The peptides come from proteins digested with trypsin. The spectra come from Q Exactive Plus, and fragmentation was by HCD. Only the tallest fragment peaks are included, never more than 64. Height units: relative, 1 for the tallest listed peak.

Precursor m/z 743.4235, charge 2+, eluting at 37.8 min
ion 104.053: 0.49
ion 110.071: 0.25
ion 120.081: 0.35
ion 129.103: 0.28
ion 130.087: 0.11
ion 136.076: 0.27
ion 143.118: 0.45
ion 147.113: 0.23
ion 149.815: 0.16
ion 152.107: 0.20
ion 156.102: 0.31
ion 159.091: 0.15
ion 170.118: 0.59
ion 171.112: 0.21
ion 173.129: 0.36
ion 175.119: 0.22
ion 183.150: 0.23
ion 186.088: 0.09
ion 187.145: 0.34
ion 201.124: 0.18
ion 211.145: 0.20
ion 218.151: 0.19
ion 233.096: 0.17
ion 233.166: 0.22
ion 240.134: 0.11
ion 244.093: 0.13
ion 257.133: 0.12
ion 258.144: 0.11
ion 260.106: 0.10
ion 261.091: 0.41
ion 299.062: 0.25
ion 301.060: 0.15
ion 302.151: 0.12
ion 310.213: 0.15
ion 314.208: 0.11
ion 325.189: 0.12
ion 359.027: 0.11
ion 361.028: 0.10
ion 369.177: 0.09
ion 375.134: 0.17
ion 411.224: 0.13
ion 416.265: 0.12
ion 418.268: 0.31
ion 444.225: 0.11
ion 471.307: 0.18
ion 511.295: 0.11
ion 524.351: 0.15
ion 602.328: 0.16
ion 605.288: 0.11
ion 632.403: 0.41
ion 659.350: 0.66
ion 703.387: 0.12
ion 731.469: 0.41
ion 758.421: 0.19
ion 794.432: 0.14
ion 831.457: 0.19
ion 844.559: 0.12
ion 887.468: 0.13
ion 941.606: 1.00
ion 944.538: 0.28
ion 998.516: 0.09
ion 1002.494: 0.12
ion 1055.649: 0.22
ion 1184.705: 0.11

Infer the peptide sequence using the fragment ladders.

The uncharged mass of the precursor at m/z 743.4235 (2+) is 1484.832 Da.

y ladder, read from the C-terminal end, beginning with water plus a proton (19.018):
y1 147.113: +128.095 = K
y2 218.151: +71.038 = A
y4 418.268: +200.117 = possibly L/I + S, or T + V
y 632.403: +214.135 = possibly L/I + T
y 731.469: +99.066 = V
y 844.559: +113.090 = L/I
y 941.606: +97.047 = P
y 1055.649: +114.043 = N
What is left from the last y ion to MH+: 430.19 = a gap that this step does not resolve

The b ions, taken from the N-terminus, build up from a proton (1.007):
b2 171.112: +170.105 = possibly A + V, or G + L/I
b3 302.151: +131.039 = M

The complement of y 1055.649 lies 129.05 from b 302.151: E

Result: <170.105>MENPLV<214.135><200.117>AK, incomplete where a mass is shown. L is written for L/I.

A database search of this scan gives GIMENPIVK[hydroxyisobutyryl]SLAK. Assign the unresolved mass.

Gap 170.105 -> GI (170.106)
Gap 214.135 -> K[hydroxyisobutyryl] (214.132)
Gap 200.117 -> SL (200.116)
Whole peptide: calculated 1484.827 Da, measured 1484.832.

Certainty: 0.90
Marked peaks:
mz,ion
104.053,immonium M
129.103,y1-H2O
130.087,y1-NH3
143.118,a2
147.113,y1
171.112,b2
201.124,y2-NH3
218.151,y2
302.151,b3
310.213,PIV internal
314.208,y3-NH3
325.189,NPI internal
375.134,MEN internal
418.268,y4
471.307,y8^2
632.403,y5
731.469,y6
844.559,y7
941.606,y8
1055.649,y9